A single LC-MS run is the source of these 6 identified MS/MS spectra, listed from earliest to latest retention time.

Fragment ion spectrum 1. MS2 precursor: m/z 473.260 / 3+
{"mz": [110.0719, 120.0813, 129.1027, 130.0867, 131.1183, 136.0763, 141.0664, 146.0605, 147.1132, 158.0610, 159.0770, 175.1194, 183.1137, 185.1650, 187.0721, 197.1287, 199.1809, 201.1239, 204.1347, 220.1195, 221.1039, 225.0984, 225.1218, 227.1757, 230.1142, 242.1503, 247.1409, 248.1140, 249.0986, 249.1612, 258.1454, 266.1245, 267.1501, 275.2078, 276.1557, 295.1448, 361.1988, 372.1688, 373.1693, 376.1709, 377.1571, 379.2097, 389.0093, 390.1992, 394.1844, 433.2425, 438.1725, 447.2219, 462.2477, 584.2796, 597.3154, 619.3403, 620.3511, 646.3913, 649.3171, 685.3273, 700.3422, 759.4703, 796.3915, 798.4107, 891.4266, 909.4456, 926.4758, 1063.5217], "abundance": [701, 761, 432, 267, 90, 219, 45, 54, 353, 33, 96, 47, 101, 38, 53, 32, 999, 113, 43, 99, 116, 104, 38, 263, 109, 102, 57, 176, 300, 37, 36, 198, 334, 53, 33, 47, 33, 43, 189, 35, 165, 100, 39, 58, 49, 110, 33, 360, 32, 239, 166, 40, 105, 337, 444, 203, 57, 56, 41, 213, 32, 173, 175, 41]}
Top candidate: LLQHQLTHGNEK
Estimated confidence: very likely
Peak labels: 147.1132 y1, 276.1557 y2, 390.1992 y3, 447.2219 y4, 584.2796 y5, 685.3273 y6, 798.4107 y7, 926.4758 y8, 1063.5217 y9, 227.1757 b2, 620.3511 b5, 129.1027 y1-H2O, 130.0867 y1-NH3, 258.1454 y2-H2O, 373.1693 y3-NH3, 909.4456 y8-NH3, 199.1809 a2, 242.1503 LQ internal, 266.1245 QH internal, 379.2097 LQH internal, 394.1844 QHQ internal, 438.1725 HGNE internal, 110.0719 imm. H

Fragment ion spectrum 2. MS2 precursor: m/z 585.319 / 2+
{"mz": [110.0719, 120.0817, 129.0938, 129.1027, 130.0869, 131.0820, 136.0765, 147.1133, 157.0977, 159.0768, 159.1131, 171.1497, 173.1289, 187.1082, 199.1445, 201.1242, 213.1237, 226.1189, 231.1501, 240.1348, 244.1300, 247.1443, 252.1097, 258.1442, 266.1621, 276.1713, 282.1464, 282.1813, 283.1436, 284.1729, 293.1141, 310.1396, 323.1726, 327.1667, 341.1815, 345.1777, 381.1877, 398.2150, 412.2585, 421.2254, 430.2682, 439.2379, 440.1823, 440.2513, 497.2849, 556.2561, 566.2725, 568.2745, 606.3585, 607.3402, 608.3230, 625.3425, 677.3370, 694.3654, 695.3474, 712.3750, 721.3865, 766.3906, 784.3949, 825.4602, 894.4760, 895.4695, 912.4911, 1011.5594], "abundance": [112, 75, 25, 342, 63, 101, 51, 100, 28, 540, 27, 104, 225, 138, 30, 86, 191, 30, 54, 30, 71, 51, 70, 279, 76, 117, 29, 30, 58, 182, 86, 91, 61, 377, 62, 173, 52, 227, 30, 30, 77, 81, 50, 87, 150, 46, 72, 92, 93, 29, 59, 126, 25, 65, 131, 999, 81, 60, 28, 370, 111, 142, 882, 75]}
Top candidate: TGVSISQVNHK
Estimated confidence: near certain
Peak labels: 147.1133 y1, 284.1729 y2, 398.2150 y3, 497.2849 y4, 625.3425 y5, 712.3750 y6, 825.4602 y7, 912.4911 y8, 1011.5594 y9, 159.0768 b2, 258.1442 b3, 345.1777 b4, 129.1027 y1-H2O, 130.0869 y1-NH3, 266.1621 y2-H2O, 381.1877 y3-NH3, 694.3654 y6-H2O, 695.3474 y6-NH3, 894.4760 y8-H2O, 895.4695 y8-NH3, 240.1348 b3-H2O, 327.1667 b4-H2O, 440.2513 b5-H2O, 131.0820 a2, 157.0977 GV internal, 159.1131 VS-CO internal, 173.1289 SI-CO internal, 187.1082 VS internal, 201.1242 SI internal, 226.1189 GVS-H2O internal, 244.1300 GVS internal, 252.1097 NH internal, 110.0719 imm. H

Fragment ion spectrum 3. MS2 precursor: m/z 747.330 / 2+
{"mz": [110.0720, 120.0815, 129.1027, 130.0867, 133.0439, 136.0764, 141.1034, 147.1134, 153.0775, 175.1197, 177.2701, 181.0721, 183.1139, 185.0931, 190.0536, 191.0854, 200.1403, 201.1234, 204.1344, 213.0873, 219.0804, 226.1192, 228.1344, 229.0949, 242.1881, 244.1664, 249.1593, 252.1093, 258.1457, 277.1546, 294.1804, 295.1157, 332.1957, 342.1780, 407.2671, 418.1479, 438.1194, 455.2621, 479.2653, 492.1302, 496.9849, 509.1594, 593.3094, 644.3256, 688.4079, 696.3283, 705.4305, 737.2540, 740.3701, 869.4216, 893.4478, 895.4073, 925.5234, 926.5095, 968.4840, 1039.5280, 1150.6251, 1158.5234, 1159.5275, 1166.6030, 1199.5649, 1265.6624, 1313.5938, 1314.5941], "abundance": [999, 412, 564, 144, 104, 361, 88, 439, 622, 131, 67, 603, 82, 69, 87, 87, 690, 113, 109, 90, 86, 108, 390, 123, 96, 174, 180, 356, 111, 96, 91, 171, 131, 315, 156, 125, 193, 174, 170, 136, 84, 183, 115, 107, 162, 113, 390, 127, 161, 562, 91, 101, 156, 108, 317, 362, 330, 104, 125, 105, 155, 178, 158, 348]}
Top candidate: [+43.0058]-HNC[+57.0215]AVEFNFGQK
Estimated confidence: very likely
Peak labels: 147.1134 y1, 332.1957 y3, 479.2653 y4, 593.3094 y5, 740.3701 y6, 869.4216 y7, 968.4840 y8, 1039.5280 y9, 1199.5649 y10, 1313.5938 y11, 181.0721 b1, 295.1157 b2, 129.1027 y1-H2O, 130.0867 y1-NH3, 258.1457 y2-NH3, 438.1194 b3-NH3, 509.1594 b4-NH3, 153.0775 a1, 110.0720 imm. H, 120.0815 imm. F, 133.0439 imm. C(cam)

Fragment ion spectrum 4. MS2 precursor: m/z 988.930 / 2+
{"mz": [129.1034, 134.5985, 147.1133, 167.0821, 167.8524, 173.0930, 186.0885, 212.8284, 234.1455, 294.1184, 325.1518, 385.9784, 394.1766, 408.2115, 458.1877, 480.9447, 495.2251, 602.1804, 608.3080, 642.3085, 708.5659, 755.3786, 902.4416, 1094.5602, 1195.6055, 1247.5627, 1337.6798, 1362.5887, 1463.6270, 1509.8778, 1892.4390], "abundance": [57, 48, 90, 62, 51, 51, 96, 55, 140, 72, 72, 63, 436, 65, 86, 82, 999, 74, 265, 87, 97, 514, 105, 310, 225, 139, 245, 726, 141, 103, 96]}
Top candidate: ANSGPSTN[+0.9840]GC[+57.0215]QFFITC[+57.0215]SK
Estimated confidence: near certain
Peak labels: 147.1133 y1, 234.1455 y2, 394.1766 y3, 495.2251 y4, 608.3080 y5, 755.3786 y6, 902.4416 y7, 1247.5627 y10, 1362.5887 y11, 1463.6270 y12, 186.0885 b2, 129.1034 y1-H2O, 458.1877 PSTN[+0.9840]G internal

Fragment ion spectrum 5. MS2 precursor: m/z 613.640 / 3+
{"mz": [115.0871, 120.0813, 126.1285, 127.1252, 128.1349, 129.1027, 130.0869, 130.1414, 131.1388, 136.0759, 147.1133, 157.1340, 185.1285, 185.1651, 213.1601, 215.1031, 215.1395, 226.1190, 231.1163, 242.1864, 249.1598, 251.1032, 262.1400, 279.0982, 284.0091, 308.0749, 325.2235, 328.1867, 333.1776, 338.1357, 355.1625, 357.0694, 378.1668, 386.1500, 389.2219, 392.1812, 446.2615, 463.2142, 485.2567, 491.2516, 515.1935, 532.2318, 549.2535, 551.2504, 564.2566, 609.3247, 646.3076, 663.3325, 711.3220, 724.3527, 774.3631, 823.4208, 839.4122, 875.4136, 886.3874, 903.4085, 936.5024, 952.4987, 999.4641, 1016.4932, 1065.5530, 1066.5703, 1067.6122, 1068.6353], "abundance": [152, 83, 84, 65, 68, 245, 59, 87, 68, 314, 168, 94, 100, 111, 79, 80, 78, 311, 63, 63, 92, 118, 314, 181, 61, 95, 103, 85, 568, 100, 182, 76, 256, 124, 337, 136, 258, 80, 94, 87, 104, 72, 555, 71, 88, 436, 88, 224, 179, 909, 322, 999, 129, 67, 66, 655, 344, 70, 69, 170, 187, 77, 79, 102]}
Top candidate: KLM[+15.9949]C[+57.0215]PQEIVDYIADK
Estimated confidence: near certain
Peak labels: 147.1133 y1, 262.1400 y2, 333.1776 y3, 446.2615 y4, 609.3247 y5, 724.3527 y6, 823.4208 y7, 936.5024 y8, 1065.5530 y9, 242.1864 b2, 389.2219 b3, 549.2535 b4, 646.3076 b5, 774.3631 b6, 903.4085 b7, 1016.4932 b8, 129.1027 y1-H2O, 130.0869 y1-NH3, 325.2235 b3-CH4SO, 485.2567 b4-CH4SO, 532.2318 b4-NH3, 839.4122 b7-CH4SO, 886.3874 b7-NH3, 952.4987 b8-CH4SO, 999.4641 b8-NH3, 875.4136 a7, 157.1340 IA-CO internal, 185.1285 IA internal, 185.1651 IV-CO internal, 213.1601 IV internal, 215.1031 VD internal, 226.1190 PQ internal, 251.1032 DY-CO internal, 279.0982 DY internal, 308.0749 M[+15.9949]C[+57.0215] internal, 328.1867 IVD internal, 355.1625 PQE internal, 378.1668 VDY internal, 386.1500 C[+57.0215]PQ internal, 392.1812 DYI internal, 491.2516 IVDY internal, 515.1935 C[+57.0215]PQE internal, 136.0759 imm. Y

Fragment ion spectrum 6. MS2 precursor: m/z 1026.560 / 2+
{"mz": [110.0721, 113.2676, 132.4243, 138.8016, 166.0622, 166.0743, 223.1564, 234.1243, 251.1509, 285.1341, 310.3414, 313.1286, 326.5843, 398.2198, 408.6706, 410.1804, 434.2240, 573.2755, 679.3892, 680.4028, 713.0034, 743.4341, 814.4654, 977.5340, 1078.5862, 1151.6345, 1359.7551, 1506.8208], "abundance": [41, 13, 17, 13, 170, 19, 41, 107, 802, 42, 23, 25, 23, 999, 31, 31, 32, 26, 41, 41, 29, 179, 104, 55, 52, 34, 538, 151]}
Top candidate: [+42.0106]-PRIHFPLATYAPVISAEK
Estimated confidence: very likely
Peak labels: 434.2240 y4, 743.4341 y7, 814.4654 y8, 977.5340 y9, 1078.5862 y10, 1359.7551 y13, 1506.8208 y14, 398.2198 IHF internal, 110.0721 imm. H

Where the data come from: Biological source: Homo sapiens. Recorded for this sample: strain: HEK293T; material: cells; method: Q Exactive, data-dependent MS/MS. Fragmentation by HCD.